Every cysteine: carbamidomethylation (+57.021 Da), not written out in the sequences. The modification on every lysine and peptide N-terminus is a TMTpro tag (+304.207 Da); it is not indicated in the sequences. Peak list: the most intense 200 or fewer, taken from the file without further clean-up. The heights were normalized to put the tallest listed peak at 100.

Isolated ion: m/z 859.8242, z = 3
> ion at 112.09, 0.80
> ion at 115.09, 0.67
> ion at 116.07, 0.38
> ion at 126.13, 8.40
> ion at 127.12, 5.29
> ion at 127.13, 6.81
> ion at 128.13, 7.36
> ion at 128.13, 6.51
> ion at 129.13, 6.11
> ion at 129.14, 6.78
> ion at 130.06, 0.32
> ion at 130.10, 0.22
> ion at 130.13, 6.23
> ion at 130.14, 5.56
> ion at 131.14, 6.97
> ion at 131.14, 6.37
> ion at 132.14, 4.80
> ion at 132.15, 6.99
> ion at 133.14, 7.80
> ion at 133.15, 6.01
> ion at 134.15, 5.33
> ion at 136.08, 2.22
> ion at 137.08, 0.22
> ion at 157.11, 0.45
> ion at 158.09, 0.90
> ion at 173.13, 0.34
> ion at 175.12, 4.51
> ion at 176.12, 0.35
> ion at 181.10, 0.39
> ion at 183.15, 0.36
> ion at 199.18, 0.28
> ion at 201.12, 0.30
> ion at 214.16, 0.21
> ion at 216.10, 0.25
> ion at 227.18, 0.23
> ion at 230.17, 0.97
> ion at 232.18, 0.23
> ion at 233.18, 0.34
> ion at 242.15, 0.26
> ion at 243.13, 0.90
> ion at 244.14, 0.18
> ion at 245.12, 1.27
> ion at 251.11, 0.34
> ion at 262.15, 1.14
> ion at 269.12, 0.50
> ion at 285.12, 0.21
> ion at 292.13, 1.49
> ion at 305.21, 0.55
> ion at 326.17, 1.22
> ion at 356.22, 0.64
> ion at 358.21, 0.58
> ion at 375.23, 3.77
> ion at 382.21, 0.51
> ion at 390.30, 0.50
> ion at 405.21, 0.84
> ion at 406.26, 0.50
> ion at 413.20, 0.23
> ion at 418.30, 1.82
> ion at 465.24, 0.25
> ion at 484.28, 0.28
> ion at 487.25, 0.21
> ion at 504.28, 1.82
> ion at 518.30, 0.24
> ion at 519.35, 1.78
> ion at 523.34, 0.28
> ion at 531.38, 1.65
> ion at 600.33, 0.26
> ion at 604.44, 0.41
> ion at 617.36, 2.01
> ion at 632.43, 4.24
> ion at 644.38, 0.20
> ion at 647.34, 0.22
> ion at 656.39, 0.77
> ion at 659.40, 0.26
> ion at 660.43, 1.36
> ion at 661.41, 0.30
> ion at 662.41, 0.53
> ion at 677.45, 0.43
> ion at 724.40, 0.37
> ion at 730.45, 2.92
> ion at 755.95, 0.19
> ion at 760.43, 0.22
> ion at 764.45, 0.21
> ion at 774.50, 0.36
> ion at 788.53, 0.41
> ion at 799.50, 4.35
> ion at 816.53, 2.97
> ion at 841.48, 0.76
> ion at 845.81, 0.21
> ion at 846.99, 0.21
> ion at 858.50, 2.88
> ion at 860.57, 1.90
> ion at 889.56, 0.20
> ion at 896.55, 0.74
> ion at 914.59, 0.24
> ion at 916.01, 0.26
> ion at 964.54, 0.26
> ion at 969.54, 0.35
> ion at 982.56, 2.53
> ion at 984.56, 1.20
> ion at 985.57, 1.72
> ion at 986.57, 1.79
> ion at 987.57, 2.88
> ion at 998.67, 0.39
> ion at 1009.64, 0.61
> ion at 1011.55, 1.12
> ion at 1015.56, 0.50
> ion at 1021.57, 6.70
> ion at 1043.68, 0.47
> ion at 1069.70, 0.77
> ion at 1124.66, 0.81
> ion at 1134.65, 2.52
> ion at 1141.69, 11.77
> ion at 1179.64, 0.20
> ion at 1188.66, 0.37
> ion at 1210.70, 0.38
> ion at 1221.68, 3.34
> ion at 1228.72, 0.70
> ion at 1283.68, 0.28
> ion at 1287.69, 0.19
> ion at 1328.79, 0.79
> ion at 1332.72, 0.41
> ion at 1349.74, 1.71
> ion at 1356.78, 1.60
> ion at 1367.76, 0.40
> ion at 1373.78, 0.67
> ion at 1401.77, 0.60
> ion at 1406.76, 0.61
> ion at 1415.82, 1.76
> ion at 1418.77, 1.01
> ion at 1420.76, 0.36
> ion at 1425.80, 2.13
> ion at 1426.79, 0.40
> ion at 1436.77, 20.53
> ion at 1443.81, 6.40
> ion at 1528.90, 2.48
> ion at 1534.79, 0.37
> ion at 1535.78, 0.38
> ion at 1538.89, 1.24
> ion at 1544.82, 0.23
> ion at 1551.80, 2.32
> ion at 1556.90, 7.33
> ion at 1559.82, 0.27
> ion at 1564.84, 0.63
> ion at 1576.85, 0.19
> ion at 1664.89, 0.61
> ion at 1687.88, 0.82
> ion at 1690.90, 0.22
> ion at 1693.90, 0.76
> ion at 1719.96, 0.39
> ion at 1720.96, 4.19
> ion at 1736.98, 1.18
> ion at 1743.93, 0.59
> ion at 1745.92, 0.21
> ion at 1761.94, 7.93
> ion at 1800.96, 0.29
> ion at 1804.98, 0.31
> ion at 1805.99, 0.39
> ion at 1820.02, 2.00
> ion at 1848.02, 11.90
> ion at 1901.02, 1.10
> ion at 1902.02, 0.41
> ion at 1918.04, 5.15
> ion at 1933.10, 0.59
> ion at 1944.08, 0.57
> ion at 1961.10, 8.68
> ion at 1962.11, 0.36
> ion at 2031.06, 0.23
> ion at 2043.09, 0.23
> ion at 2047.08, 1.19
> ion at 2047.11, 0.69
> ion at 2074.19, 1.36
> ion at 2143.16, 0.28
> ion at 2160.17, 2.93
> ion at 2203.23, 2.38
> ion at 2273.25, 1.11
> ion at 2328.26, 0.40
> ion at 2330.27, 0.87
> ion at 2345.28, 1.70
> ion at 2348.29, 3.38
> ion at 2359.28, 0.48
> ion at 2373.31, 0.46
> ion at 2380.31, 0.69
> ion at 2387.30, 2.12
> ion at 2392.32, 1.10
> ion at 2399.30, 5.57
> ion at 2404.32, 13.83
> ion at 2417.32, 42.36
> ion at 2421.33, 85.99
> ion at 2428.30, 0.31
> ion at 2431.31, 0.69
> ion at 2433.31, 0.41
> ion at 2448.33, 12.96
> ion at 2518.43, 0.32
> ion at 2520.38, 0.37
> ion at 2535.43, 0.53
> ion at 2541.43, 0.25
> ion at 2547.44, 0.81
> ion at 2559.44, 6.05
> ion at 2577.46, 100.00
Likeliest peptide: LLERPLDSQSIYQLIEISR, 99%
Mods: only the fixed ones
Theoretical neutral mass: 2576.4498 Da
Precursor error: +0.4 ppm
Intensity explained: 61%
Backbone bonds with an ion: 18 of 18
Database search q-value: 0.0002
From protein: Secretogranin-2 (Scg2, P10362)
Position in protein: 340-358
Precursor neutral mass: 2576.451 Da
Order not fixed by the main ion series: none
Fragment assignments: {"112.09": "R-NH3 immonium", "126.13": "tag reporter", "127.12": "tag reporter", "127.13": "tag reporter", "128.13": "tag reporter", "128.13": "tag reporter", "129.13": "tag reporter", "129.14": "tag reporter", "130.13": "tag reporter", "130.14": "tag reporter", "131.14": "tag reporter", "131.14": "tag reporter", "132.14": "tag reporter", "132.15": "tag reporter", "133.14": "tag reporter", "133.15": "tag reporter", "134.15": "tag reporter", "136.08": "Y immonium", "137.08": "Y immonium isotope", "157.11": "y1-H2O", "158.09": "y1-NH3", "175.12": "y1", "176.12": "y1 isotope", "244.14": "y2-H2O", "245.12": "y2-NH3", "262.15": "y2", "305.21": "tag ion", "326.17": "internal PLD", "356.22": "internal LIE", "358.21": "y3-NH3", "375.23": "y3", "390.30": "a1", "405.21": "internal IYQ", "413.20": "internal PLDS", "418.30": "b1", "484.28": "internal QLIE", "487.25": "y4-NH3", "504.28": "y4", "518.30": "internal IYQL", "531.38": "b2", "600.33": "y5-NH3", "617.36": "y5", "632.43": "a3", "660.43": "b3", "730.45": "y6", "788.53": "a4", "799.50": "b4-NH3", "816.53": "b4", "841.48": "y7-NH3", "896.55": "b5-NH3", "916.01": "b13-NH3 2+", "1009.64": "b6-NH3", "1021.57": "y8", "1124.66": "b7-NH3", "1134.65": "y9", "1141.69": "b7", "1221.68": "y10", "1228.72": "b8", "1328.79": "a9", "1332.72": "y11-NH3", "1349.74": "y11", "1356.78": "b9", "1415.82": "a10", "1418.77": "y12-H2O", "1425.80": "b10-H2O", "1426.79": "b10-NH3", "1436.77": "y12", "1443.81": "b10", "1528.90": "a11", "1538.89": "b11-H2O", "1551.80": "y13", "1556.90": "b11", "1664.89": "y14", "1719.96": "b12", "1743.93": "y15-H2O", "1761.94": "y15", "1820.02": "a13", "1848.02": "b13", "1901.02": "y16-NH3", "1902.02": "y16-NH3 isotope", "1918.04": "y16", "1933.10": "a14", "1944.08": "b14-NH3", "1961.10": "b14", "1962.11": "b14 isotope", "2047.08": "y17", "2074.19": "b15", "2160.17": "y18", "2203.23": "b16", "2577.46": "prec"}

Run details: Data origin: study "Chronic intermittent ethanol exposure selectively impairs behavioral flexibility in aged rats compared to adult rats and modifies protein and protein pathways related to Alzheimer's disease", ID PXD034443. Sampled organism(s): Rattus norvegicus. Recorded for this sample: material: hippocampus; time: young adult (8 weeks old at start); tmt mix: ethanol gavage and water gavage rats; fraction: 10. Proteolysis: trypsin. What were the spectra measured on? Q Exactive HF.